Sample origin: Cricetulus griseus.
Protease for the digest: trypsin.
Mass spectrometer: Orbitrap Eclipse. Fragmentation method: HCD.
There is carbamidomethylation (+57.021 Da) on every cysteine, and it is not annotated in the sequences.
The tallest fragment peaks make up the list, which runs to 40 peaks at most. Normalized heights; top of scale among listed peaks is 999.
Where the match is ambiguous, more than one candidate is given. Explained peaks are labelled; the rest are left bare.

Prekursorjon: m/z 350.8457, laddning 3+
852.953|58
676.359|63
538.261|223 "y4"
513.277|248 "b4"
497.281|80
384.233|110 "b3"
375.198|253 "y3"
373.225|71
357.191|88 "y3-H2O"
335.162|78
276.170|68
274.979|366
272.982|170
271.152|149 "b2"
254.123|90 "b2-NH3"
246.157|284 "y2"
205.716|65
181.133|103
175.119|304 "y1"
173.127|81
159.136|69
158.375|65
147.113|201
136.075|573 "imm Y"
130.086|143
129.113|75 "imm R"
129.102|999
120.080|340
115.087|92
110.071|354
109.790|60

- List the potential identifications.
  1) NRLEYEAR, 90%

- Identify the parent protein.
  Ethanolamine-phosphate cytidylyltransferase (Pcyt2, A0A8C2M1J0), residues 370 to 377 (other genes whose proteins hold it: 2).

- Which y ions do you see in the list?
  y1, y2, y3 and y4.

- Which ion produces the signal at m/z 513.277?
  The ion b4 accounts for m/z 513.277: the first 4 residues (NRLE), charge 1+.

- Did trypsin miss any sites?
  Cleavage was missed after R2, for a total of 1.